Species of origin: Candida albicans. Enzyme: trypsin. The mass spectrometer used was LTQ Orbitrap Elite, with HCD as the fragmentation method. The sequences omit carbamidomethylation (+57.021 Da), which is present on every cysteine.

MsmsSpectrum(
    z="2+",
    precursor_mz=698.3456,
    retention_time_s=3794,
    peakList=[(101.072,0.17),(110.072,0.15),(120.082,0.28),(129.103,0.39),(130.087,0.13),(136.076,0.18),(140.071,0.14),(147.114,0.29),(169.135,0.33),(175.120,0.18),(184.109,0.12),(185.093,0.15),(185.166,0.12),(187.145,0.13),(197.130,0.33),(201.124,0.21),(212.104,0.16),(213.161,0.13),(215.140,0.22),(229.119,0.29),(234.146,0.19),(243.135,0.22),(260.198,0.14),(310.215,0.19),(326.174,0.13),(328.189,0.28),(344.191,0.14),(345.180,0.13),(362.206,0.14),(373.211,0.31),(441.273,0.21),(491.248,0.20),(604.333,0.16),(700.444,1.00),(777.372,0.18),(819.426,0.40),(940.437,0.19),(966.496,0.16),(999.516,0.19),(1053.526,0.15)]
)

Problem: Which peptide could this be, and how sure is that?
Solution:
  LDNSFSQLEQSK [secure, 99%]

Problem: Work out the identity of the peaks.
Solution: imm. Q 101.07, imm. F 120.08, y1-18 129.10, y1-17 130.09, y1 147.11, a2 201.12, b2 229.12, y2 234.15, y3-18 344.19, y3-17 345.18, y3 362.21, y4 491.25, y5 604.33, y7 819.43, y8 966.50, y9 1053.53

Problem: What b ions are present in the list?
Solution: b2.

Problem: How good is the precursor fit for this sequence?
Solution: +6.4 ppm, based on a calculated m/z of 698.3412.

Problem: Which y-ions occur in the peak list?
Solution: y1, y2, y3, y4, y5, y7, y8 and y9.

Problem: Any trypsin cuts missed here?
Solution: It has none.